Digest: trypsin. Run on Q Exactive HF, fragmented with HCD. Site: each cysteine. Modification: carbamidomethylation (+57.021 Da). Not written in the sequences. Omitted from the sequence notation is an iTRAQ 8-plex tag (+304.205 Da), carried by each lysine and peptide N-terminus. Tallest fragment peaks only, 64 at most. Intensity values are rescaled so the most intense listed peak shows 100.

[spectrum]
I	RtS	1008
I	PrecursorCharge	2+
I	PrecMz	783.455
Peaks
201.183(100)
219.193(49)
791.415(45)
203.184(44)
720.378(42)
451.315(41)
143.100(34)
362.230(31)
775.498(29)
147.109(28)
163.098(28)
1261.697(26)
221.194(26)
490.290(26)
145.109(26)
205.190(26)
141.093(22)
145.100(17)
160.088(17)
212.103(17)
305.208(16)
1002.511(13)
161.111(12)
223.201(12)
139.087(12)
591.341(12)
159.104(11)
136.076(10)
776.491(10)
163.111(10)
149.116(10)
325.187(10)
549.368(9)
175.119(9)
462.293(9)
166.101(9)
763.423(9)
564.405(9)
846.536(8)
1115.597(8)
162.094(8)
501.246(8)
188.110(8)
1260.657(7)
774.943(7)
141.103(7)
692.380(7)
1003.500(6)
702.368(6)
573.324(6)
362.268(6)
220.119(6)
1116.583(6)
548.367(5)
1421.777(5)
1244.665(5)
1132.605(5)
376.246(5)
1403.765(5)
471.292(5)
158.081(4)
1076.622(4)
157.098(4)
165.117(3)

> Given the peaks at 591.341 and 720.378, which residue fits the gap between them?
Difference 129.037, in line with glutamate (E) (residue mass 129.043).

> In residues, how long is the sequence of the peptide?
9 residues.

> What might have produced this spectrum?
GQTEAPNLK (prob. 99%)

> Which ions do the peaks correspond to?
325.187 int(PNL), 362.230 b1, 451.315 y1, 462.293 a2, 490.290 b2, 564.405 y2, 573.324 b3-H2O, 591.341 b3, 692.380 a4, 702.368 b4-H2O, 720.378 b4, 763.423 a5, 774.943 p-NH3^2+, 775.498 y4, 791.415 b5, 846.536 y5, 1002.511 b7, 1076.622 y7, 1115.597 b8

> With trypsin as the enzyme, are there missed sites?
No.

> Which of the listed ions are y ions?
y1, y2, y4, y5 and y7.

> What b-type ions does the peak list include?
b1, b2, b3, b4, b5, b7 and b8.